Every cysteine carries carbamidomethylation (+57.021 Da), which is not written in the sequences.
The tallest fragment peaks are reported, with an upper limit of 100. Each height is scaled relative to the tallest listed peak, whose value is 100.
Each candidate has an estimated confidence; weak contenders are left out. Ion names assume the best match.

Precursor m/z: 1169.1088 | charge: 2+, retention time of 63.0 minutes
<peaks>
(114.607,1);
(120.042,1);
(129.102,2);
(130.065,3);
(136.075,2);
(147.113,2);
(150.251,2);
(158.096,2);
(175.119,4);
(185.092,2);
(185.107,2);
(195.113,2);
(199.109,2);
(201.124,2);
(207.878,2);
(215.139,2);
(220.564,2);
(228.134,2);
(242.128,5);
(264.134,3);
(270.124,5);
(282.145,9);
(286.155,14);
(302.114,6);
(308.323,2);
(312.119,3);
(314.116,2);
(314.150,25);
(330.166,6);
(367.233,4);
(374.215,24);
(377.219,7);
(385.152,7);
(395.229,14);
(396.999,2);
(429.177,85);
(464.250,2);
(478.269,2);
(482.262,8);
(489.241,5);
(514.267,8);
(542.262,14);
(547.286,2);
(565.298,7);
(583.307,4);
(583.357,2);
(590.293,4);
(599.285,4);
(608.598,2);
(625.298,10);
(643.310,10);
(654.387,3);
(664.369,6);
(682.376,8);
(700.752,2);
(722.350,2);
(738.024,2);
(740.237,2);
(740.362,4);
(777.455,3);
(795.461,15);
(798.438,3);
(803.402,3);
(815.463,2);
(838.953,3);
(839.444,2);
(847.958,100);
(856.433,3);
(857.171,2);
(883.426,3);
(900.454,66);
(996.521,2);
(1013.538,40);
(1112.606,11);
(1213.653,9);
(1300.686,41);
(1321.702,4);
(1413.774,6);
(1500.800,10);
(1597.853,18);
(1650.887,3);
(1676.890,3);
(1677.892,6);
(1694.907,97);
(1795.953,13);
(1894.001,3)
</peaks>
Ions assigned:
y1 175.119
int. PS 185.092
int. PP 195.113
int. TP 199.109
int. SI 201.124
int. IT 215.139
int. PPS-H2O 264.134
int. PPS 282.145
a2 286.155
int. WD 302.114
b2 314.150
int. DIT 330.166
y3 374.215
int. PPSI 395.229
b3 429.177
int. PPSIS 482.262
y4 489.241
a4 514.267
b4 542.262
int. PPSIST 583.307
y5 590.293
b5-H2O 625.298
b5 643.310
b6-H2O 722.350
b6 740.362
y7 803.402
y16-H2O++ 838.953
y16-NH3++ 839.444
y16++ 847.958
y8-NH3 883.426
y8 900.454
y9 1013.538
y10 1112.606
y11 1213.653
y12 1300.686
y13 1413.774
y14 1500.800
y15 1597.853
y16-H2O 1676.890
y16-NH3 1677.892
y16 1694.907
y17 1795.953
Ranked matches:
  (+26)-TWDITPPSISTVLPNVTDAQR	high, 85%
Theoretical neutral mass: 2336.2012 Da | Mass error: +0.8 ppm | Bonds covered: 17 of 20 | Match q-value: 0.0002 | Neutral mass: 2336.203 Da | Residues the ladder does not order: T1-W2, N15-V16, A19-Q20

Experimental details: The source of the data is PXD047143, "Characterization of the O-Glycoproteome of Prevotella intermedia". Species sampled: Prevotella intermedia ATCC 25611 = DSM 20706. Recorded for this sample: strain: ATCC 25611. The digesting enzyme was trypsin. MS/MS acquired on Orbitrap Fusion Lumos.